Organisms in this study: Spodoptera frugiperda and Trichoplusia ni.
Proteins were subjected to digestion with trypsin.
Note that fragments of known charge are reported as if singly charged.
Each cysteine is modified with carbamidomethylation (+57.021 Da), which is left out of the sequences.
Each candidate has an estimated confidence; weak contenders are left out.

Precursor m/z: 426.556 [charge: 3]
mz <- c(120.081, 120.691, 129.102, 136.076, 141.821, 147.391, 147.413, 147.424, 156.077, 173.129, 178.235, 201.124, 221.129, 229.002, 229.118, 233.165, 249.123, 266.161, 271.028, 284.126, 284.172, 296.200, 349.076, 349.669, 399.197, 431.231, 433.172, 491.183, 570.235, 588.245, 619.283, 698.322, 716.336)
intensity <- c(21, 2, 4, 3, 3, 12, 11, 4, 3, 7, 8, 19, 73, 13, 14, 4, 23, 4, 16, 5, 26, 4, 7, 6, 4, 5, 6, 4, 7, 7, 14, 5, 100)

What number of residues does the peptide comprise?
Residue count: 11.

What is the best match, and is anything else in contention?
TFLSIPGYDHK, very high

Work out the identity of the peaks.
- 284.172: y2
- 399.197: y3
- 619.283: y5
- 716.336: y6
- 249.123: b2
- 129.102: y1-H2O
- 266.161: y2-H2O
- 698.322: y6-H2O
- 349.669: y6-H2O++
- 431.231: b4-H2O
- 221.129: a2
- 173.129: internal LS-CO
- 201.124: internal LS
- 433.172: internal PGYD
- 120.081: Imm-F
- 136.076: Imm-Y